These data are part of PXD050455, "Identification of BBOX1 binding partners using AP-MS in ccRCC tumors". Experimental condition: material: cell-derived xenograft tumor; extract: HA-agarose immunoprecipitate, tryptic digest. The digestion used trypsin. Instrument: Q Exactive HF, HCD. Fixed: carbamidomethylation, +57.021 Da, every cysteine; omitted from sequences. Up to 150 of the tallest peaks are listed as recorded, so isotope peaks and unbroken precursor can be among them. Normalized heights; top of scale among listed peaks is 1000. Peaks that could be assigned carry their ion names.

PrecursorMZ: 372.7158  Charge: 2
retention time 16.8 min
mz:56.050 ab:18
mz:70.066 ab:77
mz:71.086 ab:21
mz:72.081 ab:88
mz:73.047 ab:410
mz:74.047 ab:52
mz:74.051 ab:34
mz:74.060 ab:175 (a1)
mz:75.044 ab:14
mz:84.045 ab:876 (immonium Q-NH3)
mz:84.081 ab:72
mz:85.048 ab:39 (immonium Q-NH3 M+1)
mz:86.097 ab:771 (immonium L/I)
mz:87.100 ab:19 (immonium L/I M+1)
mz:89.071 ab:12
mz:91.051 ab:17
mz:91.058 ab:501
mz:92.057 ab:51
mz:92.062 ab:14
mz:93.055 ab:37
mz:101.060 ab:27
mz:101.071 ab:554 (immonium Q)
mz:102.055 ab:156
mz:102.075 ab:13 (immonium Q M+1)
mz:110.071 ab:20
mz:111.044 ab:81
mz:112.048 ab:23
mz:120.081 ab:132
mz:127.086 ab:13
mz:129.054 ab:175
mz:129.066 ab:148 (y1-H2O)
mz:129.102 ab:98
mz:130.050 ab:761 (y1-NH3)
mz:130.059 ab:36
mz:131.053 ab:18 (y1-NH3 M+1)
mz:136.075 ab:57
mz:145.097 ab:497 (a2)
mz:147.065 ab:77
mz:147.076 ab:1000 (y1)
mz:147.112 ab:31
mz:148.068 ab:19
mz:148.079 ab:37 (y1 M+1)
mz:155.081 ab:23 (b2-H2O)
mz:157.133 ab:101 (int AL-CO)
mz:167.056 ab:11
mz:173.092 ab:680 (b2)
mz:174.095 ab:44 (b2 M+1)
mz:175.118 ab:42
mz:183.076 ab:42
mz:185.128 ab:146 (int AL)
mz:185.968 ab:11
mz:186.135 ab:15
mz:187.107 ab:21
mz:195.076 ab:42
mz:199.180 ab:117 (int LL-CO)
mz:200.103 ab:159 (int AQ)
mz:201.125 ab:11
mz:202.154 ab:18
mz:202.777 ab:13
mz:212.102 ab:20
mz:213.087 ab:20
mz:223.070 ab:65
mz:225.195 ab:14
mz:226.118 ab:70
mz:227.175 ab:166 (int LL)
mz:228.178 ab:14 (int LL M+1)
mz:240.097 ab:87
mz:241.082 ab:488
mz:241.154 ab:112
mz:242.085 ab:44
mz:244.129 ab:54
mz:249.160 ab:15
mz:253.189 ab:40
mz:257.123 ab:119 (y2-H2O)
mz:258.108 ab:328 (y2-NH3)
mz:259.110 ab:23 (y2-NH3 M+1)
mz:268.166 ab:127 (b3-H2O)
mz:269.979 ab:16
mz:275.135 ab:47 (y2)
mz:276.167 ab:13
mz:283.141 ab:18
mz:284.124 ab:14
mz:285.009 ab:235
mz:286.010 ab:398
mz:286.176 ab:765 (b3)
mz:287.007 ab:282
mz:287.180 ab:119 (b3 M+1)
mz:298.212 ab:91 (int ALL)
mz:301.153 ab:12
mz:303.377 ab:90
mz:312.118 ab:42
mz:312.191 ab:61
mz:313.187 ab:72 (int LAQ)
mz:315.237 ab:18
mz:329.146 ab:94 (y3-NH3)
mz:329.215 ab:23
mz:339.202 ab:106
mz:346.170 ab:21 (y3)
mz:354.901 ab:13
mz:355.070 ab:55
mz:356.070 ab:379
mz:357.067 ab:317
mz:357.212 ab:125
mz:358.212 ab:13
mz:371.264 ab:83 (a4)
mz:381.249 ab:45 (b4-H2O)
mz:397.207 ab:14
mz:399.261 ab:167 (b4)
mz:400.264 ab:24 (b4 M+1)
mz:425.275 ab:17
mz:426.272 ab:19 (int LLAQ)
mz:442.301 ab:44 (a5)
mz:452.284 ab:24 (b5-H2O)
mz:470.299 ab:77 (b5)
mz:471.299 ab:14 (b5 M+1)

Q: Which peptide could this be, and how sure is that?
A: TALLAQQ (confidence 0.98)

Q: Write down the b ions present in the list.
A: b2, b3, b4 and b5.

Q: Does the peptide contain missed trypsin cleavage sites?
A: Zero missed sites.

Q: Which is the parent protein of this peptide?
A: Leucine-rich repeat flightless-interacting protein 2 (LRRFIP2, Q9Y608), residues 715 to 721.

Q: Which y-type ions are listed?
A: y1, y2 and y3.